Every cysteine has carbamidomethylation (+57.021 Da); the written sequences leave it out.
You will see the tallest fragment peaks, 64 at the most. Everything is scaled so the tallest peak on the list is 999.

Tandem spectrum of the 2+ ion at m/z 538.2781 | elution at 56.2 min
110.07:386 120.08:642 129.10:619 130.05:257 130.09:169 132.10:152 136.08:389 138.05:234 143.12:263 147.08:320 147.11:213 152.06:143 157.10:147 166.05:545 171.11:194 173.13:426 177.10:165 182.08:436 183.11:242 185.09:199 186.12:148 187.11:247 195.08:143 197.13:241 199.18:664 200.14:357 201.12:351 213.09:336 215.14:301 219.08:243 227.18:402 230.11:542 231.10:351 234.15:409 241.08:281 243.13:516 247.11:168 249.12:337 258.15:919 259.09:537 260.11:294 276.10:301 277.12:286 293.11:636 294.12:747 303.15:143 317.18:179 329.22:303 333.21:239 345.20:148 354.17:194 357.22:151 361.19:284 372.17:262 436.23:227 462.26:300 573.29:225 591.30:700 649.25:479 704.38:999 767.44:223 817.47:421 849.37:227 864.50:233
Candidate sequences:
1. EEILEEVSK - 90%
Modified residues: none
Molecular formula: C46H78N10O19
Precursor error: -2.6 ppm
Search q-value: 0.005
Organism: Danio rerio
Observed mass: 1074.542 Da
Annotated peaks: 704.38 = y6; 591.30 = y5; 129.10 = y1-H2O; 259.09 = b2; 817.47 = y7; 234.15 = y2; 231.10 = a2; 462.26 = y4; 241.08 = b2-H2O; 372.17 = b3; 333.21 = y3; 573.29 = y5-H2O; 147.11 = y1; 354.17 = b3-H2O; 130.09 = y1-NH3

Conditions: The specimen is from Danio rerio. Zebrafish carrying CRISPR knockout alleles of naa80, the actin N-terminal acetyltransferase, were used to test whether Naa80 acetylates actins in vivo. Skeletal muscle, heart and gut from wild-type, heterozygous and homozygous (two allele) adult fish were analysed by shotgun proteomics to read actin N-terminal acetylation status. Recorded for this sample: material: gut; genotype: wild type. Digested with trypsin. Setup: Orbitrap Exploris 480, HCD.